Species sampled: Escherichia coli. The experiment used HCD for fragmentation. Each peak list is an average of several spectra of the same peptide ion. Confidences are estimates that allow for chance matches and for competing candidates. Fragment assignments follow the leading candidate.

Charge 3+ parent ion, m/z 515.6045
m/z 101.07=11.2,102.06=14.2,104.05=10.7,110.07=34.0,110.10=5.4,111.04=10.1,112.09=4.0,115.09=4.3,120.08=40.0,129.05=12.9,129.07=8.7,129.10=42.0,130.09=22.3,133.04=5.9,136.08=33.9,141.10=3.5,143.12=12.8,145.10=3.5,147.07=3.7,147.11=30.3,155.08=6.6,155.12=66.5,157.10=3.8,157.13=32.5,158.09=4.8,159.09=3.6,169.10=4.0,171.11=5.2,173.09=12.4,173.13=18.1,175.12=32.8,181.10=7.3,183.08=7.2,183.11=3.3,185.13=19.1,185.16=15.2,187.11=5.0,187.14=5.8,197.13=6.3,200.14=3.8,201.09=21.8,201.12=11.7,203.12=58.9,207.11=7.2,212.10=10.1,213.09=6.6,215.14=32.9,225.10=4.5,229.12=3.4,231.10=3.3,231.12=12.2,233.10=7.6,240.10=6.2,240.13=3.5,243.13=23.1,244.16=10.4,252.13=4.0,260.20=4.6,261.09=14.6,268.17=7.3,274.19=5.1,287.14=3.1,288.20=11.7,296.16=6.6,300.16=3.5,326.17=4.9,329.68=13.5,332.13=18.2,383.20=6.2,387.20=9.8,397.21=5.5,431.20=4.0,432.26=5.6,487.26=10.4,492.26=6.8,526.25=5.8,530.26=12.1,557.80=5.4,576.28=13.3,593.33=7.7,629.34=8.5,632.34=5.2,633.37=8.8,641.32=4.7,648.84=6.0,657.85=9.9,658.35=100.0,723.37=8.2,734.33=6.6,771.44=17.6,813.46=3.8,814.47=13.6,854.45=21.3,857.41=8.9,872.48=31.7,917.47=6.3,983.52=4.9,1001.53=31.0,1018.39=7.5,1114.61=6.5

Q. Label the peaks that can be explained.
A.
ion	m/z
y1	147.11
y3	432.26
y5	658.35
y5^2+	329.68
y6	771.44
y7	872.48
y8	1001.53
y9	1114.61
y9^2+	557.80
y10^2+	593.33
y11^2+	657.85
y12^2+	723.37
b2	231.12
b4	431.20
y1-H2O	129.10
y1-NH3	130.09
y5-NH3	641.32
y8-H2O	983.52
y8-H2O^2+	492.26
y11-H2O^2+	648.84
a2	203.12
MEA internal	332.13
PER internal	383.20
immonium E	102.06
immonium M	104.05
immonium R-NH3	112.09

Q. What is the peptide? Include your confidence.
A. VMEAIETLPEREK
Assignment confidence: high, 99%
Could also be: nothing close

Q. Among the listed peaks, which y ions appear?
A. y1, y3, y5, y6, y7, y8, y9, y10, y11 and y12.